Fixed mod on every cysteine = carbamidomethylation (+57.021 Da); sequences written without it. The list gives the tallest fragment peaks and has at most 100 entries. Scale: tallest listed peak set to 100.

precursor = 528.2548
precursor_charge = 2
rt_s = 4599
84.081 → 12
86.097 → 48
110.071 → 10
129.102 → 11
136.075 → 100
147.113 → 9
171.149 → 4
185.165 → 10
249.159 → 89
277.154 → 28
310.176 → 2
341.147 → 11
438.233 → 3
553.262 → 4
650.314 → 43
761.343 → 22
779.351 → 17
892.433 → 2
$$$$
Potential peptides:
1) YLEPDQYK (prob. 0.99)
Modifications: none | Molecular formula: C49H70N10O16 | Theoretical neutral mass: 1054.4971 Da | Backbone bonds with an ion: 7 of 7 | Protein's organism: Pseudomonas putida | Precursor neutral mass: 1054.495 Da
Fragment annotation: 136.08: immonium Y | 249.16: a2 | 86.10: immonium L/I | 650.31: y5 | 277.15: b2 | 761.34: y6-H2O | 779.35: y6 | 84.08: immonium K-NH3 | 129.10: y1-H2O | 341.15: int. PDQ | 147.11: y1 | 553.26: y4 | 438.23: y3 | 310.18: y2 | 892.43: y7

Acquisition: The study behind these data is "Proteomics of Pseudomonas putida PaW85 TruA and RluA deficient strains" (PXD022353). The sample was obtained from Pseudomonas putida KT2440. Conditions of this sample: strain: PaW85 (KT2440 isogenic); material: whole cells; genotype: truA deletion; medium: M9 glucose + casamino acids; time: mid-log phase. Protease: trypsin. Acquisition was done on LTQ Orbitrap XL.